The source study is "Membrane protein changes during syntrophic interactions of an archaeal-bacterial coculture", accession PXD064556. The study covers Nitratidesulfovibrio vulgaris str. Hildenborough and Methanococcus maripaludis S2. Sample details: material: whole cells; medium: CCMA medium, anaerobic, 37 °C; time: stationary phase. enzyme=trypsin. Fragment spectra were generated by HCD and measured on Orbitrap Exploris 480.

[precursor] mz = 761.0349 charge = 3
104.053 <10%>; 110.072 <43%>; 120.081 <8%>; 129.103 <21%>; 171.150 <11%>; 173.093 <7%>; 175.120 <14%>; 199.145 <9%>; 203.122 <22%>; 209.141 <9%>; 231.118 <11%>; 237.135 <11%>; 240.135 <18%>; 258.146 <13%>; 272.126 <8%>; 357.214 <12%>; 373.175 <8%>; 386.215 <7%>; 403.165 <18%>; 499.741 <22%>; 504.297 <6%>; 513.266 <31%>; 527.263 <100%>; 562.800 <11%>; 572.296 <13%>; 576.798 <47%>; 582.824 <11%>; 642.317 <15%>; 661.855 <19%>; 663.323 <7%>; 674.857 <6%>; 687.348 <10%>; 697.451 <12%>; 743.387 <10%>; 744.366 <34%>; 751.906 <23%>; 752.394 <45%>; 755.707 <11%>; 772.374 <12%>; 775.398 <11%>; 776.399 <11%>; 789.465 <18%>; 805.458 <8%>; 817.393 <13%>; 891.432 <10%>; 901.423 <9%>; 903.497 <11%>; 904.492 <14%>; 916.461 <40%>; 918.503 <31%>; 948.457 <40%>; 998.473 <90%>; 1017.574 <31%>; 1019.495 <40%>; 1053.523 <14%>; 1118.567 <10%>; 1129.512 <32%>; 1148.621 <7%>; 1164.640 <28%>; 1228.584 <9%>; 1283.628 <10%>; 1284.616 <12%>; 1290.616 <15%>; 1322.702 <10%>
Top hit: METVRAEVHVMPEAEWPNR 0.99
PTMs: none
Molecular formula: C98H153N29O30S2
Calculated mass: 2280.0780 Da
Matched intensity: 46%
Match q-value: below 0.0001
Source protein: LUD domain-containing protein (DVU_1781, Q72B57)
Position in protein: 51-69
Protein's organism: Nitratidesulfovibrio vulgaris
Fragment ions: 104.053 [imm. M], 110.072 [imm. H], 175.120 [y1], 209.141 [int. VH-CO], 237.135 [int. VH], 386.215 [y3], 499.741 [y8++], 527.263 [b9++], 572.296 [y4], 576.798 [b10++], 642.317 [b11++], 772.374 [y6], 817.393 [b7], 901.423 [y7], 916.461 [b8], 948.457 [b16++], 998.473 [y8], 1053.523 [b9], 1129.512 [y9], 1228.584 [y10], 1283.628 [b11]
Probable second peptide in the scan: MVGDVAGFGPEQASR, charge 2, m/z 760.87; its peaks: 231.118 [b2], 403.165 [b4], 687.348 [y6], 744.366 [y7], 891.432 [y8], 1019.495 [y10], 1118.567 [y11], 1290.616 [y13]